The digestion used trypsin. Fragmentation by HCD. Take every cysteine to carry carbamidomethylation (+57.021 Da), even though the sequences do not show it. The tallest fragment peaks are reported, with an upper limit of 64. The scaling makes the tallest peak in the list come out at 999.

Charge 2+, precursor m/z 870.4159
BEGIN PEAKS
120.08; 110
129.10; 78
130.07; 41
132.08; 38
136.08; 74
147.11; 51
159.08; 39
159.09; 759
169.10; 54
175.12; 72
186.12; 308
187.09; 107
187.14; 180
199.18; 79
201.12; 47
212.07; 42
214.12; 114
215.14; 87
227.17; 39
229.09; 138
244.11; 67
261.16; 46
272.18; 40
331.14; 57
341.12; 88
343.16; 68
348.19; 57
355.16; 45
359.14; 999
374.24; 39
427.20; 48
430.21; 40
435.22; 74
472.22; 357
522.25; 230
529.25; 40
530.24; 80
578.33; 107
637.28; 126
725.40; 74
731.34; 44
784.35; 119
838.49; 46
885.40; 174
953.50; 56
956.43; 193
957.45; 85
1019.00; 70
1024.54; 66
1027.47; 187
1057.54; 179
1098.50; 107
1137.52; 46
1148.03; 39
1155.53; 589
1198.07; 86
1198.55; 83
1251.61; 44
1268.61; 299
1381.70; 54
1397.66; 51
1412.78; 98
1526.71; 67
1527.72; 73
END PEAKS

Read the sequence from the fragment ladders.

The precursor has m/z 870.4159 and charge 2+, which gives a neutral mass of 1738.817 Da.

y series read C-terminus first; origin at water plus a proton (19.018):
y1 147.11: +128.09 = K
y2 261.16: +114.05 = N
y3 348.19: +87.03 = S
y4 435.22: +87.03 = S
y5 522.25: +87.03 = S
y6 637.28: +115.03 = D
y7 784.35: +147.07 = F
y8 885.40: +101.05 = T
y9 956.43: +71.03 = A
y10 1027.47: +71.04 = A
y11 1098.50: +71.03 = A
y12 1155.53: +57.03 = G
y13 1268.61: +113.08 = L/I
y14 1381.70: +113.09 = L/I
Subtracting the last y ion from MH+: 358.12 = an unassigned stretch

b ladder, starting at 1.007 for a proton, read from the N-terminus:
b ion 359.14: +358.13 = an unassigned stretch
b ion 472.22: +113.08 = L/I

Putting the steps together: {358.13}LLGAAATFDSSSNK. This is not a full sequence. L = Leu or Ile.

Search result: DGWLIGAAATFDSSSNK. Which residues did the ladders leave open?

Gap 358.13 -> DGW (358.128)
Whole peptide: calculated 1738.816 Da, measured 1738.817.

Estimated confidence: 99%
Marked peaks:
b3 359.14
Imm-W 159.09
y12 1155.53
b4 472.22
y13 1268.61
y5 522.25
y9 956.43
y10 1027.47
y8 885.40
y6 637.28
y7 784.35
int. AAA 214.12
Imm-F 120.08
y11 1098.50
b3-H2O 341.12
int. LI-CO 199.18
y1-H2O 129.10
y4 435.22
int. GW 244.11
y3 348.19
a3 331.14
y14 1381.70
y1 147.11
y12-H2O 1137.52
y2 261.16
int. LI 227.17